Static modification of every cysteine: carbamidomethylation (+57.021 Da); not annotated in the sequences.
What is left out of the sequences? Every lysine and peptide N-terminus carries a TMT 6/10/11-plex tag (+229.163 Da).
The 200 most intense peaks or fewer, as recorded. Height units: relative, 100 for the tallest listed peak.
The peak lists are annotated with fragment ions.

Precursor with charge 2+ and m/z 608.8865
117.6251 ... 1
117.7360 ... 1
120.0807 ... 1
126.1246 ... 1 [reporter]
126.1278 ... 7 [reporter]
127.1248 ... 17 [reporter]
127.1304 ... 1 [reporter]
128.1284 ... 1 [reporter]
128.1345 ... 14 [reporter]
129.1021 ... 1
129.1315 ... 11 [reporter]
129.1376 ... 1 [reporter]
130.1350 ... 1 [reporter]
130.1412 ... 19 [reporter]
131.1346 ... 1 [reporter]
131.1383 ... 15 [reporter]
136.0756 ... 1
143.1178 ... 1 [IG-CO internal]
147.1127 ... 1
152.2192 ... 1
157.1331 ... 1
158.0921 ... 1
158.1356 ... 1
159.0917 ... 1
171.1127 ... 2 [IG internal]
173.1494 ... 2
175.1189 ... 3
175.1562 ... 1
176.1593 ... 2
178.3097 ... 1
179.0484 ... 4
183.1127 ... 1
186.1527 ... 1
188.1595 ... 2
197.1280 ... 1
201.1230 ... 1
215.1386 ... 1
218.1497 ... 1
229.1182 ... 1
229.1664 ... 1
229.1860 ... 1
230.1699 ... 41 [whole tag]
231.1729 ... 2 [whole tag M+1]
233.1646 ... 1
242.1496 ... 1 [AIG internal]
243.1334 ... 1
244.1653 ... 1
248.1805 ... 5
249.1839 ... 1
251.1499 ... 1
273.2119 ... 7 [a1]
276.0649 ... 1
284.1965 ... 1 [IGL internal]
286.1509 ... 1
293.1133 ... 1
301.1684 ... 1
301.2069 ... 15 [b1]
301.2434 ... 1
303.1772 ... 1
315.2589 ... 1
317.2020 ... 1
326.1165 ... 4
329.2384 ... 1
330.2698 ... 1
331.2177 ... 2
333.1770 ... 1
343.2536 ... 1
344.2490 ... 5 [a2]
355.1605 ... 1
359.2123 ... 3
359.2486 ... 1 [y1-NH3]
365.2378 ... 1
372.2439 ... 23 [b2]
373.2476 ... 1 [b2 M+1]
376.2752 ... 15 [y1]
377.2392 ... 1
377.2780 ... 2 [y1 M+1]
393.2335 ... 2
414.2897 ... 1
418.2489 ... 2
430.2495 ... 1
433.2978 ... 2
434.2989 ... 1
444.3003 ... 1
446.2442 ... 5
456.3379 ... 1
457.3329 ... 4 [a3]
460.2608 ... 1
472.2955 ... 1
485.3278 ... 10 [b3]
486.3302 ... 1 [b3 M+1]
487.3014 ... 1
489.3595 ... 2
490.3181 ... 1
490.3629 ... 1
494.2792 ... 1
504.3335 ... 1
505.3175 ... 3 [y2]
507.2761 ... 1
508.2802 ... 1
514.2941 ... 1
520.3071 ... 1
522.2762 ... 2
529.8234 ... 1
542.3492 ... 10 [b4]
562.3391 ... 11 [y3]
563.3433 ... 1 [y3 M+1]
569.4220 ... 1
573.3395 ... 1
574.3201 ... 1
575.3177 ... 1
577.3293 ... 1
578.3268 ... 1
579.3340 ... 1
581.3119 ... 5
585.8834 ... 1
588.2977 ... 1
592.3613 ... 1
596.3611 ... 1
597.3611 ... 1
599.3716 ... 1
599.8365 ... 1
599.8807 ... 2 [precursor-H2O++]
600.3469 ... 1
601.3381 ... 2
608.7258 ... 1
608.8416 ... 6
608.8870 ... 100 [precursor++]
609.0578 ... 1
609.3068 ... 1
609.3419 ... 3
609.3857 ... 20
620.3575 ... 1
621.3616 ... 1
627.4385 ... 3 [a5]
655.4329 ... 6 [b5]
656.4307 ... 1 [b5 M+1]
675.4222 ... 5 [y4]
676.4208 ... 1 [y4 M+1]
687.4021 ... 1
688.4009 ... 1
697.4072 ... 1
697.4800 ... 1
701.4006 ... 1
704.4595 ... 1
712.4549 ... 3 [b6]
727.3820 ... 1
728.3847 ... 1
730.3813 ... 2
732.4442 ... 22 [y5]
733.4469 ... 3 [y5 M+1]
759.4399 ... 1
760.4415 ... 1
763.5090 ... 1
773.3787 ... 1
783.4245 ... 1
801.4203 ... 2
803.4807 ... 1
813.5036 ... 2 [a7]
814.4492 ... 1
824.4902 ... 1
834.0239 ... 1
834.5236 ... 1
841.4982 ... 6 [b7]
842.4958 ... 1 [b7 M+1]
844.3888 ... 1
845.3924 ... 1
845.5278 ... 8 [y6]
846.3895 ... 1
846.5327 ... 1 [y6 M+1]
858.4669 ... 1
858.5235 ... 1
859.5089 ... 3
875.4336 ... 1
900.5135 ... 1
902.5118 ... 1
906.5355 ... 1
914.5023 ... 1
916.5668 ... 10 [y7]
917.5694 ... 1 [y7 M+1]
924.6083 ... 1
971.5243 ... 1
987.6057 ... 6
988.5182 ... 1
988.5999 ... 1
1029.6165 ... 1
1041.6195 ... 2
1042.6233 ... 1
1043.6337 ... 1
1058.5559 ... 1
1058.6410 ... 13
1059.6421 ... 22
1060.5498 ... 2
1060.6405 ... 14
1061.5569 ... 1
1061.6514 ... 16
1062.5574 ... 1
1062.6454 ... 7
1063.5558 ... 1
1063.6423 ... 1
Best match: AAIGLGEK [secure, 99%]
Mods: only the fixed ones; Formula: C49[13C]8H99N11[15N]2O15; Calculated monoisotopic mass: 1215.7593 Da; Bonds covered: 7 of 7; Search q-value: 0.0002; Protein: Chloride intracellular channel protein (Clic5, A0A668KLB7); Taxon: Mus musculus; Termini: one end was not made by the enzyme

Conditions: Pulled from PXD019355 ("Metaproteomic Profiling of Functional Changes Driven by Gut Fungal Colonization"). The sample was sourced from Mus musculus. Enzyme: trypsin. Instrument = Orbitrap Fusion Lumos; fragmentation = HCD.